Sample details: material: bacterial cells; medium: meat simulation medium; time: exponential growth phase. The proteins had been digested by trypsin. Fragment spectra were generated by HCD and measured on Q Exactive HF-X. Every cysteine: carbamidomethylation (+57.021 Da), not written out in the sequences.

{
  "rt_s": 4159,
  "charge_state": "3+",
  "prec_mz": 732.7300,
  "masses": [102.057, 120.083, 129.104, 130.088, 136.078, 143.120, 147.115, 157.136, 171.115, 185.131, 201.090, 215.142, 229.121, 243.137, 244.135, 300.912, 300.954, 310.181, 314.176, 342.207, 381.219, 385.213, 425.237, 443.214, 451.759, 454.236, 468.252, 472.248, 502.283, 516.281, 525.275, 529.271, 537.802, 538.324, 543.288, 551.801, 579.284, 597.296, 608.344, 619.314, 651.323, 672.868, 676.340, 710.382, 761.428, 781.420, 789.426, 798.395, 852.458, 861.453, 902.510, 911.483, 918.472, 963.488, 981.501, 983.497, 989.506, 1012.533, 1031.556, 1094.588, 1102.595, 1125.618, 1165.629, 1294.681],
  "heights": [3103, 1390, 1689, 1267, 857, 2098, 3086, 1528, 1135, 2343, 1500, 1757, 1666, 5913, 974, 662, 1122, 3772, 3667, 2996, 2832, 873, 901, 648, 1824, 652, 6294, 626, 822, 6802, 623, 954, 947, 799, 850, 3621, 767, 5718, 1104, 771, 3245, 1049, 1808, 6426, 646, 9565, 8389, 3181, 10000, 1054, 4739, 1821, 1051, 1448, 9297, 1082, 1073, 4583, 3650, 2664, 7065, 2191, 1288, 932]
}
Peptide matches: {"GIDKDFIIEALEAALESAYK": "99%"}
Modified residues: none
Molecular formula: C100H158N22O33
Calculated mass: 2195.1362 Da
Precursor error: +14.6 ppm
Bonds covered: 16 of 19
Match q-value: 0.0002
Source protein: Transcription termination/antitermination protein NusA (nusA, A0A1D2LU93)
Taxon: Brochothrix thermosphacta
Measured neutral mass: 2195.168 Da
Matched peaks: 102.057 [Imm-E], 120.083 [Imm-F], 129.104 [y1-H2O], 130.088 [y1-NH3], 136.078 [Imm-Y], 143.120 [a2], 147.115 [y1], 157.136 [AL-CO internal], 171.115 [b2], 185.131 [AL internal], 201.090 [EA internal], 215.142 [IE-CO internal], 229.121 [ID internal], 243.137 [IE internal], 244.135 [DK internal], 310.181 [y2], 314.176 [IEA internal], 381.219 [y3], 385.213 [ALEA internal], 451.759 [b8++], 468.252 [y4], 472.248 [IDKD internal], 516.281 [b9++], 529.271 [b5], 543.288 [b10-NH3++], 551.801 [b10++], 579.284 [y5-H2O], 597.296 [y5], 608.344 [b11++], 672.868 [b12++], 676.340 [b6], 710.382 [y6], 761.428 [a7], 781.420 [y7], 789.426 [b7], 852.458 [y8], 902.510 [b8], 963.488 [y9-H2O], 981.501 [y9], 1031.556 [b9], 1094.588 [y10], 1102.595 [b10], 1165.629 [y11], 1294.681 [y12]